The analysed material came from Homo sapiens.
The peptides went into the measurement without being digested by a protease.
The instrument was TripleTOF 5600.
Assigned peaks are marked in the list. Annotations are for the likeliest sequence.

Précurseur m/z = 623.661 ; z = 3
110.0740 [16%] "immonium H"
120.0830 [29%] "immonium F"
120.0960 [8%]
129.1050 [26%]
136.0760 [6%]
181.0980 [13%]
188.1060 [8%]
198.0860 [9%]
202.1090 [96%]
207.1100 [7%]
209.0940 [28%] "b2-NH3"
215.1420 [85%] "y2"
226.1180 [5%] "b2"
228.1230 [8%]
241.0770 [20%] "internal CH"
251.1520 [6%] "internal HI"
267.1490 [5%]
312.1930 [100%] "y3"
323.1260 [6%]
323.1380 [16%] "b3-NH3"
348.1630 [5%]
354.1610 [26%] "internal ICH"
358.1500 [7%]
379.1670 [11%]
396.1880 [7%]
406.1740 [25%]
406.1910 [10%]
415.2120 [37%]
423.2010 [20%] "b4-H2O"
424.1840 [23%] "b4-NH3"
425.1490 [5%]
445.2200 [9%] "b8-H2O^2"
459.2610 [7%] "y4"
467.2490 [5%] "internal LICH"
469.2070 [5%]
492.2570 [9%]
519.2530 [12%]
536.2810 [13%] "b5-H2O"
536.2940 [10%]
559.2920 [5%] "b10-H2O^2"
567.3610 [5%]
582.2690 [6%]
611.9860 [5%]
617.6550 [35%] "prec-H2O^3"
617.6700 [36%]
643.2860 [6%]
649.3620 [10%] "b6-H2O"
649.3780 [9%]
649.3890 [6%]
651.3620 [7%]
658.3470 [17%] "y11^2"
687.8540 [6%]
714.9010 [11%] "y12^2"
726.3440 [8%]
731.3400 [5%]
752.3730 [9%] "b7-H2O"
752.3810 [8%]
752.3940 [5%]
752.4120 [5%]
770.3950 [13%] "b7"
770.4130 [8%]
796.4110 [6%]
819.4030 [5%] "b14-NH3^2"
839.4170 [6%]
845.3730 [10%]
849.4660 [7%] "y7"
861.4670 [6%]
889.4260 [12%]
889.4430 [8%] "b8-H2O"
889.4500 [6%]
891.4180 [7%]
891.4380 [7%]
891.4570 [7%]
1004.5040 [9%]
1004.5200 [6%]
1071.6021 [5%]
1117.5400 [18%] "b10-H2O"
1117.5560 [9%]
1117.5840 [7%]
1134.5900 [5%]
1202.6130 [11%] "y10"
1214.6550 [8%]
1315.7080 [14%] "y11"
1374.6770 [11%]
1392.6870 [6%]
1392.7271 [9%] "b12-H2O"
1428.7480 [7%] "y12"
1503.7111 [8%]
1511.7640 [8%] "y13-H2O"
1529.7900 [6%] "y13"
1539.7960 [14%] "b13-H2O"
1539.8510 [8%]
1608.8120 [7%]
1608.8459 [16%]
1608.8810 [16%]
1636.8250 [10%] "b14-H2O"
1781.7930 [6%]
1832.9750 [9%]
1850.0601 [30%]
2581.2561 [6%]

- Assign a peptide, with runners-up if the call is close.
  QPNTLICHIDKFFPPV
Certainty: confident, 99%

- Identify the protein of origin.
  HLA class II histocompatibility antigen, DP alpha 1 chain (HLA-DPA1, P20036), residues 132 to 147.

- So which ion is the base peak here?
  The peak at m/z 312.1930 comes from y3, that is, the last 3 residues (PPV), charge 1+.

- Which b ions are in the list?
  b2 and b7.

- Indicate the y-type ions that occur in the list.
  y2, y3, y4, y7, y10, y11, y12 and y13.